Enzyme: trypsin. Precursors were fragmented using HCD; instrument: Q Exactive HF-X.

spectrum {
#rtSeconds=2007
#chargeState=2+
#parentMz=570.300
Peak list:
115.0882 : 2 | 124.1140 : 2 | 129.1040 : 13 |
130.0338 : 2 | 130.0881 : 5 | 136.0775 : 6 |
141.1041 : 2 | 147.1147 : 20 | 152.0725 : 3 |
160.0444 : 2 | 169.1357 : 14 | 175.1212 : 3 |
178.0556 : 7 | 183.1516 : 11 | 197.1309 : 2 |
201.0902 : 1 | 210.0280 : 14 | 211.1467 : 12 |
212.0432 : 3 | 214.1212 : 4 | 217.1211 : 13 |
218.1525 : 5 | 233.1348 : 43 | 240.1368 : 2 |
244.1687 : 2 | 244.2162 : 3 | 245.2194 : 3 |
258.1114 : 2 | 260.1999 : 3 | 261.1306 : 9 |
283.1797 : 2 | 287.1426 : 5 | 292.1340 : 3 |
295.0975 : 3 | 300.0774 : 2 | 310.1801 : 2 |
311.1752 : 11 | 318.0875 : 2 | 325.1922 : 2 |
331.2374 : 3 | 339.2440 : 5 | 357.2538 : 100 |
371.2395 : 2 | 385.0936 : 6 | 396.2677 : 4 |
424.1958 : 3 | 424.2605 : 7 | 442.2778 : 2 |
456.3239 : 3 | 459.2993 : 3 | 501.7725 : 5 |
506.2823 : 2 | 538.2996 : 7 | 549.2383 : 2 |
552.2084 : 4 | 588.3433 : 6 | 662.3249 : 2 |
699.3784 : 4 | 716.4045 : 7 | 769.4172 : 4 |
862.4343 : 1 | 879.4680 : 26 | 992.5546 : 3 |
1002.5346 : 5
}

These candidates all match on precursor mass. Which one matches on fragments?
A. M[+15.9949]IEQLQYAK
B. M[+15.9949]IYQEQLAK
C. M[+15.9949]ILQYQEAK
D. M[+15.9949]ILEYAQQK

Best fit: B
b and y ions matched to peaks: 5 for A, 10 for B, 5 for C and 4 for D.

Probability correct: 99%
Annotation: y1-H2O = 129.1040, y1-NH3 = 130.0881, immonium Y = 136.0775, y1 = 147.1147, b2-CH4SO = 197.1309, y2 = 218.1525, a2 = 233.1348, b2 = 261.1306, y3 = 331.2374, b3 = 424.1958, y4 = 459.2993, precursor-CH4SO++ = 538.2996, int. YQEQ = 549.2383, y5 = 588.3433, y6-NH3 = 699.3784, y6 = 716.4045, y7-NH3 = 862.4343, y7 = 879.4680, y8 = 992.5546